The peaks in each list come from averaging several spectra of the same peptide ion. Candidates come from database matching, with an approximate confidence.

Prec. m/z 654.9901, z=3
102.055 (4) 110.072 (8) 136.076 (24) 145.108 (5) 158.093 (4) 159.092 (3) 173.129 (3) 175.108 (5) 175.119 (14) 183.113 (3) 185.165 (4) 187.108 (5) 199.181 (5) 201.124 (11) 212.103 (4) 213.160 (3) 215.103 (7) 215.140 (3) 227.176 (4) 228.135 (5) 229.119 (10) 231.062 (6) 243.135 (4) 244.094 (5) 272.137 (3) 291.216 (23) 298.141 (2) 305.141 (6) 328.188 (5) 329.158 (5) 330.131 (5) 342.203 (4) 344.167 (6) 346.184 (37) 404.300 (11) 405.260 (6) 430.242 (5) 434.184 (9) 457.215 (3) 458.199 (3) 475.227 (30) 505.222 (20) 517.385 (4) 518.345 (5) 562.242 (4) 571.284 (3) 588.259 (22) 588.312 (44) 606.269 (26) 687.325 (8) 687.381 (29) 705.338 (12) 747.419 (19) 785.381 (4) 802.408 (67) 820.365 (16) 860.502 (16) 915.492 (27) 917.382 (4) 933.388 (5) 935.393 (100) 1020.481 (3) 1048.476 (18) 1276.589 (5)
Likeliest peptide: [+144.1021]-C[+57.0215]EATVDDIIDVIEGNR (near certain, 99%)
Modified residues: an iTRAQ 4-plex tag on the N-terminus and carbamidomethylation on C1
Calculated monoisotopic mass: 1961.9486 Da
Explained intensity: 79%
Residues the ladder does not order: G14-N15
Ions assigned: 102.055 (immonium E); 145.108 (tag ion); 158.093 (y1-NH3); 173.129 (int. TV-CO); 175.119 (y1); 183.113 (int. TV-H2O); 185.165 (int. VI-CO); 187.108 (int. VD-CO); 199.181 (int. II-CO); 201.124 (int. TV); 213.160 (int. VI); 215.103 (int. VD); 215.140 (int. IE-CO); 227.176 (int. II); 229.119 (int. DI); 231.062 (int. DD); 243.135 (int. IE); 272.137 (y2-NH3); 305.141 (b1); 328.188 (int. IDV); 329.158 (y3-NH3); 330.131 (int. VDD); 342.203 (int. DII); 346.184 (y3); 434.184 (b2); 457.215 (y4-H2O); 458.199 (y4-NH3); 475.227 (y4); 505.222 (b3); 571.284 (y5-NH3); 588.259 (b4-H2O); 588.312 (y5); 606.269 (b4); 687.325 (b5-H2O); 687.381 (y6); 705.338 (b5); 785.381 (y7-NH3); 802.408 (y7); 820.365 (b6); 915.492 (y8); 917.382 (b7-H2O); 935.393 (b7); 1020.481 (a8); 1048.476 (b8); 1276.589 (b10)

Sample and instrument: The analysed material came from Plasmodium falciparum. Fragmented by HCD.